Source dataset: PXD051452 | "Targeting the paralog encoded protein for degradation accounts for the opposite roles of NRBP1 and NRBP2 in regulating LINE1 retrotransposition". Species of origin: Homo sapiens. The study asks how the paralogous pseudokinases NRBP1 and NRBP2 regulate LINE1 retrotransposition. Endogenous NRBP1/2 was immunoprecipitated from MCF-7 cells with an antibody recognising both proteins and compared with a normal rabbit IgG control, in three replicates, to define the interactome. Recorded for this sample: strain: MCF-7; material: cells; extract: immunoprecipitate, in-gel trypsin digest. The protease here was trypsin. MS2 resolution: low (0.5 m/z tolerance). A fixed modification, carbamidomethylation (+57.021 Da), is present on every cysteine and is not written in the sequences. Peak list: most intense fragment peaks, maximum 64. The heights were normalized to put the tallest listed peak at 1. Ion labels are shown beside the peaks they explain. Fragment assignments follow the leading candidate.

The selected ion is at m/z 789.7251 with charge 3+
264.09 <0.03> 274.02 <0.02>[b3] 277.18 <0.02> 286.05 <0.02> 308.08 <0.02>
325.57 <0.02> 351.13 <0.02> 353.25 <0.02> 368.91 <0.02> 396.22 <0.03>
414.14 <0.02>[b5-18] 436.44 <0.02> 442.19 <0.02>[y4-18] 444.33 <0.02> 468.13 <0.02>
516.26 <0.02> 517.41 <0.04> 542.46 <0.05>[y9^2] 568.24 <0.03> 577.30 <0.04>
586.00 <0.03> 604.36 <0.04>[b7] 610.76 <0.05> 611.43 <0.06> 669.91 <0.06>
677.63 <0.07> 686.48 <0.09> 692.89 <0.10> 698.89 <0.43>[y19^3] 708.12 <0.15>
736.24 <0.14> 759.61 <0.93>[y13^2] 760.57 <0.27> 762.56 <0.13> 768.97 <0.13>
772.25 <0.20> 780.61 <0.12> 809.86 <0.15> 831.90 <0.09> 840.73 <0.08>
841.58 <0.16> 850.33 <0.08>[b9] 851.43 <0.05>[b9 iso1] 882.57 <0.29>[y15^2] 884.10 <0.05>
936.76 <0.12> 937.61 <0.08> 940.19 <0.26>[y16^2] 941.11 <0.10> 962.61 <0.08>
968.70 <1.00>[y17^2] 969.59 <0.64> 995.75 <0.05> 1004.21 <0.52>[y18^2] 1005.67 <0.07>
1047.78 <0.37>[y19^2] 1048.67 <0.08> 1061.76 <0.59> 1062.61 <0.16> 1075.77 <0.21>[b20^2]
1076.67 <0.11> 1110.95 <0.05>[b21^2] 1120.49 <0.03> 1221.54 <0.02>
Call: SGESAGDM[+15.9949]VPSIHRPLEQLEAK - near certain
Mods: oxidation on M8
Chemical formula: C99H163N29O36S
Theoretical neutral mass: 2366.1536 Da
Mass error: -0.1 ppm
Matched intensity: 48%
Bonds covered: 9 of 21
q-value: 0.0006
Taxon: Homo sapiens